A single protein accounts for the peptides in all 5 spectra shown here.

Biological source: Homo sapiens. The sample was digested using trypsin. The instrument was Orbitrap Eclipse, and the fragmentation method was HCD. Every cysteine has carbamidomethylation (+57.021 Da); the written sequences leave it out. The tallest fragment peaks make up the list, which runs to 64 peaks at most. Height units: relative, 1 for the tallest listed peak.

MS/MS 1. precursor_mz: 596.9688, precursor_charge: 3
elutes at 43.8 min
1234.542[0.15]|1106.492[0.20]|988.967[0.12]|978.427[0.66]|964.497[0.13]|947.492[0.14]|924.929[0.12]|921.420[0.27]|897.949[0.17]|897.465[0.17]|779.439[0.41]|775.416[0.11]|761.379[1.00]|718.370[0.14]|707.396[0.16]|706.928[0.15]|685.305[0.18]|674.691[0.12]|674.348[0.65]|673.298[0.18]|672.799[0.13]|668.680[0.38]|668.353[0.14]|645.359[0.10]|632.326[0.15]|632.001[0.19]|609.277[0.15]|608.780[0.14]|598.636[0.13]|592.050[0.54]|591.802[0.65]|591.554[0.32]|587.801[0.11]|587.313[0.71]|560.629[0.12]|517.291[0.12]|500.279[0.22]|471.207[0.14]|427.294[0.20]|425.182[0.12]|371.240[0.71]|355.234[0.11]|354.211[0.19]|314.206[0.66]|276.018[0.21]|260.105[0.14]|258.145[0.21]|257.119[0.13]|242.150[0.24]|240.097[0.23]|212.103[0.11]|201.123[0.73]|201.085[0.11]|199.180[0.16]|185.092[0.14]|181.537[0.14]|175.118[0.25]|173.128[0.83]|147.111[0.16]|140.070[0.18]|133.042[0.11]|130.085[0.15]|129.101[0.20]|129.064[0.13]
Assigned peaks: y7+ = 761.379 | a2+ = 173.128 | b2+ = 201.123 | y5+ = 587.313 | y3+ = 371.240 | b3+ = 314.206 | y9+ = 978.427 | y6+ = 674.348 | y8+ = 921.420 | y1+ = 175.118 | internal IQ = 242.150 | y4+ = 500.279 | y10+ = 1106.492 | b4+ = 427.294 | y3-NH3+ = 354.211 | y12-NH3++ = 673.298 | y11+ = 1234.542 | y11-H2O++ 13C = 609.277 | y11-H2O++ = 608.780 | y12-H2O++ = 672.799 | internal IIQ = 355.234 | imm C(cam) = 133.042
Rank 1: SLIIQQQGCSSSEPVR (confidence 99%)

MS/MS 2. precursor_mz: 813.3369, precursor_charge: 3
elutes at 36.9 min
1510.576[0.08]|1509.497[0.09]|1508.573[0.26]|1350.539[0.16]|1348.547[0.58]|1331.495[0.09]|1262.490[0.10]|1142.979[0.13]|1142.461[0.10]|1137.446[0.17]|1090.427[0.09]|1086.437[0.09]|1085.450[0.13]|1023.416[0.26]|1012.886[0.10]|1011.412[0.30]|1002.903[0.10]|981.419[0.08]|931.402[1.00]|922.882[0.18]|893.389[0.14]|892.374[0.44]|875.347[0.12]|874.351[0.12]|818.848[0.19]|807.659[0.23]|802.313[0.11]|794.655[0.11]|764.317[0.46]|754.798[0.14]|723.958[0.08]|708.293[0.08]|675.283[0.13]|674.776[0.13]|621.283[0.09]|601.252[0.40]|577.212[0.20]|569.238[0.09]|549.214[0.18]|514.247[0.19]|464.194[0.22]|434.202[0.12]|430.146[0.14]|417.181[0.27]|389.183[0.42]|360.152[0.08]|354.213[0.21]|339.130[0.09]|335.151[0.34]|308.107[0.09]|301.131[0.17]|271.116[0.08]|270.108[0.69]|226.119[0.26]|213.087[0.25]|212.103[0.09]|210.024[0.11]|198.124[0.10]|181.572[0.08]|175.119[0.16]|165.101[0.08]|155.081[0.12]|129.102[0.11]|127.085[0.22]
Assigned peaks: y14++ = 931.402 | b3+ = 270.108 | y10+ = 1348.547 | y5+ = 764.317 | y6+ = 892.374 | a4+ = 389.183 | y4+ = 601.252 | y2+ = 335.151 | y15++ = 1011.412 | b4+ = 417.181 | internal PQ = 226.119 | y7+ = 1023.416 | y11+ = 1508.573 | internal PD = 213.087 | parent-NH3+++ = 807.659 | y3+ = 464.194 | a2+ = 127.085 | internal PQK = 354.213 | b5+ = 577.212 | internal CPQK = 514.247 | y12++ = 818.848 | a5+ = 549.214 | y14-NH3++ = 922.882 | y4++ = 301.131 | y8+ = 1137.446 | y1+ = 175.119 | y11++ = 754.798 | y10++ 13C = 675.283 | y10++ = 674.776 | y6-NH3+ = 875.347 | y6-H2O+ = 874.351 | b2+ = 155.081 | b7+ = 802.313 | internal PQ-CO = 198.124 | y17++ = 1142.461 | y15-NH3++ = 1002.903 | internal FC = 308.107 | y8++ = 569.238 | internal PN = 212.103 | b9+ = 1090.427 | b12++ = 708.293
Rank 1: GPDFCPQKCPNNMQYHECR (confidence 99%)

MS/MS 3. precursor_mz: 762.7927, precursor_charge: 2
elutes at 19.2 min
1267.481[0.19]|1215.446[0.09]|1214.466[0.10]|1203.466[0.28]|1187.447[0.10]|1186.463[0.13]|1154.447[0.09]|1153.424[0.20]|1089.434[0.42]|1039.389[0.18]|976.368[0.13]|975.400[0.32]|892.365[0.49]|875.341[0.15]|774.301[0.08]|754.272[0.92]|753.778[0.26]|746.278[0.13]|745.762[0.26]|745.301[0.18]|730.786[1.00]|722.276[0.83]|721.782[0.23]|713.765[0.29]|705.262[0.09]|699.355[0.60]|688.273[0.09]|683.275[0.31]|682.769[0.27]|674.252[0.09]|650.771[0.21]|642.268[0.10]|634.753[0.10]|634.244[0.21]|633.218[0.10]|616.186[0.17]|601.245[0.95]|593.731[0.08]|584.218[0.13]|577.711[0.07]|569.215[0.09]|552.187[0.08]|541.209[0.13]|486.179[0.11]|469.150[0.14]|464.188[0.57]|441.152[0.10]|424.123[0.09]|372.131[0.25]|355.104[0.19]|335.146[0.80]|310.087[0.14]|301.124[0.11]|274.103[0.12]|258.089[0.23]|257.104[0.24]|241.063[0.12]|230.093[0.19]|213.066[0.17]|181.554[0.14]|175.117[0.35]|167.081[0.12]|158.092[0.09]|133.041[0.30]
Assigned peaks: parent-CH4SO++ = 730.786 | y4+ = 601.245 | parent-NH3++ = 754.272 | y2+ = 335.146 | y3+ = 464.188 | y6+ = 892.365 | y1+ = 175.117 | y7-CH4SO+ = 975.400 | y10++ 13C = 683.275 | a1+ = 133.041 | y10++ = 682.769 | parent-H2O++ = 753.778 | b3+ = 372.131 | b2+ = 258.089 | y10-CH4SO++ = 650.771 | y9++ = 634.244 | y9+ = 1267.481 | b3-NH3+ = 355.104 | a2+ = 230.093 | y7+ = 1039.389 | b5-NH3+ = 616.186 | y6-NH3+ = 875.341 | b4-NH3+ = 469.150 | y4-NH3+ = 584.218 | internal YH = 301.124 | y1-NH3+ = 158.092 | y10-NH3++ = 674.252
Rank 1: CPNNM(+15.99)QYHECR (confidence 99%)

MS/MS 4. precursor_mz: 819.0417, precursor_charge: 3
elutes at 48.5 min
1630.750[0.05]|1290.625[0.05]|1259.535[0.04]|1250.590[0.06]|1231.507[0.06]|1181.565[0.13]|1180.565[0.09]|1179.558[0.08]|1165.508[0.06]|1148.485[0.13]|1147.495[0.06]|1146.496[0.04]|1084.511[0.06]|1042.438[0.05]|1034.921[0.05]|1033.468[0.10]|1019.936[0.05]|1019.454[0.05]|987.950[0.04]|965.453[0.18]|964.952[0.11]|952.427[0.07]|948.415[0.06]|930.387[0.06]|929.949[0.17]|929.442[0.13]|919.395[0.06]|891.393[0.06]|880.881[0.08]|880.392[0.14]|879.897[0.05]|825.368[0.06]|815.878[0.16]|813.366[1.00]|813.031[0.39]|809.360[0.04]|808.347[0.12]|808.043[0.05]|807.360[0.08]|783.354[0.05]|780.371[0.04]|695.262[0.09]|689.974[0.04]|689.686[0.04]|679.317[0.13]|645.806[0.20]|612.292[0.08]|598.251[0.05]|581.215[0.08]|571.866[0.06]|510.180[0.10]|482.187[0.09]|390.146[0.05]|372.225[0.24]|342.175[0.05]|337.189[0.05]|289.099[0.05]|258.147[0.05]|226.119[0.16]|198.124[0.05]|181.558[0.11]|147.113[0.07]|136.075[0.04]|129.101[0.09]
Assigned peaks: parent-NH3+++ = 813.366 | parent-H2O+++ = 813.031 | y3+ = 372.225 | y10++ = 645.806 | y17++ 13C = 965.453 | y16++ 13C = 929.949 | internal PQ = 226.119 | y13++ = 815.878 | b16-NH3++ = 880.392 | y16++ = 929.442 | y5+ = 679.317 | b11-NH3+ = 1148.485 | b8-NH3+ = 808.347 | y17++ = 964.952 | y18++ = 1033.468 | b4-NH3+ = 510.180 | y1-H2O+ = 129.101 | b7-NH3+ = 695.262 | b8-H2O+ = 807.360 | b5-NH3+ = 581.215 | y1+ = 147.113 | b11+ = 1165.508 | y7+ = 891.393 | b11-H2O+ = 1147.495 | y8+ = 948.415 | b8+ = 825.368 | y10+ = 1290.625 | y2-NH3+ = 258.147 | y13+ = 1630.750 | b3+ = 390.146 | b5+ = 598.251 | internal PQ-CO = 198.124 | b16-H2O++ = 879.897 | b2+ = 289.099 | b18++ = 1042.438 | b20-NH3++ = 1146.496
Rank 1: QCTHAGGLPQDWRGPDFCPQK (confidence 99%)

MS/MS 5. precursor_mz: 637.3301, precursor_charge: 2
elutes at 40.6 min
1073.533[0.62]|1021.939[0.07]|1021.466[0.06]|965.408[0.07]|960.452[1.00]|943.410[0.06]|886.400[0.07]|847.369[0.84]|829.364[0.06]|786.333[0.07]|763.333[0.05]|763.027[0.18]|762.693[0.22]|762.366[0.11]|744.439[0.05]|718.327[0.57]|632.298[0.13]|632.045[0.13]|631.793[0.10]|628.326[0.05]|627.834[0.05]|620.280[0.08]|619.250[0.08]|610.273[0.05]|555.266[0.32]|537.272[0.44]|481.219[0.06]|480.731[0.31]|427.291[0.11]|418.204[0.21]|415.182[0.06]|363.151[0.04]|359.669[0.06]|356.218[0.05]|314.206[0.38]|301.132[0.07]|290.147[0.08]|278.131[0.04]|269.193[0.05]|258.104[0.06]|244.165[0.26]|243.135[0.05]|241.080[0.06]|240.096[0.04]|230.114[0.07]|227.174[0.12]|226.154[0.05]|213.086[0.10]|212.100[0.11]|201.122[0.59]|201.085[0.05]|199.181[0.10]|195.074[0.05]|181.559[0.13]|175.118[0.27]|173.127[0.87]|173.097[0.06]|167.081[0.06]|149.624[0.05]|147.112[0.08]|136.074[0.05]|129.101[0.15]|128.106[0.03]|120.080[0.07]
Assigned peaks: y7+ = 960.452 | a2+ = 173.127 | y6+ = 847.369 | y8+ = 1073.533 | b2+ = 201.122 | y5+ = 718.327 | y8++ = 537.272 | b3+ = 314.206 | y4+ = 555.266 | y7++ = 480.731 | y1+ = 175.118 | y3+ = 418.204 | internal II = 227.174 | b4+ = 427.291 | internal II-CO = 199.181 | y2+ = 290.147 | y7-NH3+ = 943.410 | y6-H2O++ = 415.182 | y6-H2O+ = 829.364 | y5++ = 359.669 | parent-H2O++ = 628.326 | internal ILE = 356.218 | imm Y = 136.074 | internal LE = 243.135
Rank 1: SIILEYHQDR (confidence 99%)

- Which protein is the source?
  Mucin-5AC (MUC5AC, P98088).